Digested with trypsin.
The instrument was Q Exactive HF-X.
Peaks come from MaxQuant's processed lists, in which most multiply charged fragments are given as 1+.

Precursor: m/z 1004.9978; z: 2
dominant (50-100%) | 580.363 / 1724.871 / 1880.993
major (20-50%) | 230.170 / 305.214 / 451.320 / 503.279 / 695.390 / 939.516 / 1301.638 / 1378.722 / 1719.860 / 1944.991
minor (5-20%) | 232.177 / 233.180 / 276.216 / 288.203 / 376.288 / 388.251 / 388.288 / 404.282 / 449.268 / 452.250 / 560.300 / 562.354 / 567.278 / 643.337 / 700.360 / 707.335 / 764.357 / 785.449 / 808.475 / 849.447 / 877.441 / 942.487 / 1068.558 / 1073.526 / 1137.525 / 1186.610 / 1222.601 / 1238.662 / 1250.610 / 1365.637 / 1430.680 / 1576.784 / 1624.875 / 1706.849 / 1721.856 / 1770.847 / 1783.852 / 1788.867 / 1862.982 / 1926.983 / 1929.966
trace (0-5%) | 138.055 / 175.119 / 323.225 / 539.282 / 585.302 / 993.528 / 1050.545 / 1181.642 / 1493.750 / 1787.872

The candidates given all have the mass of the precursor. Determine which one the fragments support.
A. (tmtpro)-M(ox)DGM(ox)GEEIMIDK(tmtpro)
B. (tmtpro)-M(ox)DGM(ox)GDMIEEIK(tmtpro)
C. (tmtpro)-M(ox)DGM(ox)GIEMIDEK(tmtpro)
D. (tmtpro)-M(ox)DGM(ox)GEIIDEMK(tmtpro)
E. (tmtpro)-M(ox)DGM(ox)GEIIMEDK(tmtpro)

C fits best. Matched b and y ions stand at 5 for A, 5 for B, 10 for C, 6 for D and 7 for E.

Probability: 99%
Ion assignments: [(305.214, "cleaved tag"), (451.320, "y1"), (452.250, "b1"), (503.279, "b2-CH4SO"), (539.282, "a2"), (560.300, "b3-CH4SO"), (562.354, "y2-H2O"), (567.278, "b2"), (580.363, "y2"), (695.390, "y3"), (707.335, "b4-CH4SO"), (764.357, "b5-CH4SO"), (808.475, "y4"), (877.441, "b6-CH4SO"), (939.516, "y5"), (1050.545, "y6-H2O"), (1068.558, "y6"), (1137.525, "b8-CH4SO"), (1181.642, "y7"), (1238.662, "y8"), (1250.610, "b9-CH4SO"), (1365.637, "b10-CH4SO"), (1378.722, "y10-CH4SO"), (1493.750, "y11-CH4SO")]